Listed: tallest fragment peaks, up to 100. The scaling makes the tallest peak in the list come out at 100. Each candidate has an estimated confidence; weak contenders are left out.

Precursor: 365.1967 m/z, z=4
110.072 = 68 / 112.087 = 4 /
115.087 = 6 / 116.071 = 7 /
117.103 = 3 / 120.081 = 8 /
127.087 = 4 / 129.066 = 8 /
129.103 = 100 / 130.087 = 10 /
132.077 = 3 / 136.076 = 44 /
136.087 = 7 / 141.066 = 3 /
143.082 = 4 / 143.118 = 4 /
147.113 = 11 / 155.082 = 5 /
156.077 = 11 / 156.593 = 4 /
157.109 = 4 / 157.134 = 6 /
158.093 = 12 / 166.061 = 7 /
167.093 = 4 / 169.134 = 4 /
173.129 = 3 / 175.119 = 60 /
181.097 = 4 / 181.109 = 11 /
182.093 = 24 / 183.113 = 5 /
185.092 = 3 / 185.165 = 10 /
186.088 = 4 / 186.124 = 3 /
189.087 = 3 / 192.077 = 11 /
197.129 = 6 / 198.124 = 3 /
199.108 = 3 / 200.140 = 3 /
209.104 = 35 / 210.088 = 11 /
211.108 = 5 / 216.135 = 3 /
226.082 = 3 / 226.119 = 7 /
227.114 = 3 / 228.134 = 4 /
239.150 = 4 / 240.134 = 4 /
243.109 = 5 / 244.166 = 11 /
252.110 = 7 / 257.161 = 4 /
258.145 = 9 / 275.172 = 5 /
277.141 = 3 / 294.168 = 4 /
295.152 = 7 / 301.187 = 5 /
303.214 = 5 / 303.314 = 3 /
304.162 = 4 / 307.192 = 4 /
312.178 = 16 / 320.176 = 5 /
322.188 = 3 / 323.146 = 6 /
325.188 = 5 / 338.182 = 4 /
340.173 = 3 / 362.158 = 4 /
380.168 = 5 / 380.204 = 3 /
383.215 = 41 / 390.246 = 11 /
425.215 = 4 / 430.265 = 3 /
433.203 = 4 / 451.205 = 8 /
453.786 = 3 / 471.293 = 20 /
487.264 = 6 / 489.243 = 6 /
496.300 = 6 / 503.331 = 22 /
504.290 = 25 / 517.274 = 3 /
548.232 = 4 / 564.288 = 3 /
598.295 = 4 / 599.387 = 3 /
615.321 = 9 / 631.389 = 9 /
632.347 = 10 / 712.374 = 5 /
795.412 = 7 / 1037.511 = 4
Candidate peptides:
1. VIAHNQYQNSKR (0.99)
Modified residues: none
Theoretical neutral mass: 1456.7535 Da
Matched intensity: 32%
Cleavages seen: 7 of 11
Labelled peaks:
mz,ion
175.119,y1+
303.214,y2+
390.246,y3+
504.290,y4+
632.347,y5+
795.412,y6+
1037.511,y8+
157.109,y1-H2O+
158.093,y1-NH3+
487.264,y4-NH3+
615.321,y5-NH3+
185.165,a2+
322.188,int IAH
323.146,int AHN
380.168,int HNQ
451.205,int AHNQ
110.072,H immonium
112.087,R-NH3 immonium
136.076,Y immonium

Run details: This one is from Mus musculus. Recorded for this sample: strain: C57BL/6J; material: isolated lung alveolar type 2 cells; genotype: wild type (WT/CreERT). Protease: trypsin. Fragment spectra were generated by HCD and measured on Q Exactive HF.